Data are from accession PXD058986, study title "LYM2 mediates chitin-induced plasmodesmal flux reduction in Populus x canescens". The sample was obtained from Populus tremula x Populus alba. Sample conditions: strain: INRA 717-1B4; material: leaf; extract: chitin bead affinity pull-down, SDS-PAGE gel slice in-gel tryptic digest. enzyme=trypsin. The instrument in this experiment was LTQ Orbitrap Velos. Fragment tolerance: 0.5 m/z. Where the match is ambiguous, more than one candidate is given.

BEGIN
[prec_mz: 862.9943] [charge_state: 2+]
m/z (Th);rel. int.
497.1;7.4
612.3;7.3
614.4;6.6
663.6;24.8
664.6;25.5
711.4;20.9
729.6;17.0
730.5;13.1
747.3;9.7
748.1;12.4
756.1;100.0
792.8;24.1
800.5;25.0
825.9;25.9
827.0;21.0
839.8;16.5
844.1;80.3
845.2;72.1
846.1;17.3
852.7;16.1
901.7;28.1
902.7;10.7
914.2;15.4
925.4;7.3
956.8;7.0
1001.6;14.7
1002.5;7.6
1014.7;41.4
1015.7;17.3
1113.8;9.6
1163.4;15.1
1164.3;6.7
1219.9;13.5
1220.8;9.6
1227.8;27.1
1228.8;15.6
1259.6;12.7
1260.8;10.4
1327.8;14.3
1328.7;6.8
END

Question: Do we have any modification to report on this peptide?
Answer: None.

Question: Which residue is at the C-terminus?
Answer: Lysine [K].

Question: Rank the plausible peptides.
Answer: VDPSVNVLTADLQLIK [firm, 99%]

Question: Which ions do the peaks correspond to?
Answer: 612.3 = b6 | 711.4 = b7 | 729.6 = y6 | 756.1 = y14++ | 800.5 = y7 | 901.7 = y8 | 902.7 = y8 isotope | 925.4 = b9 | 1014.7 = y9 | 1015.7 = y9 isotope | 1113.8 = y10 | 1227.8 = y11 | 1228.8 = y11 isotope

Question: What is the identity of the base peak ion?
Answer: m/z 756.1: y14++, the last 14 residues (PSVNVLTADLQLIK), charge 2+.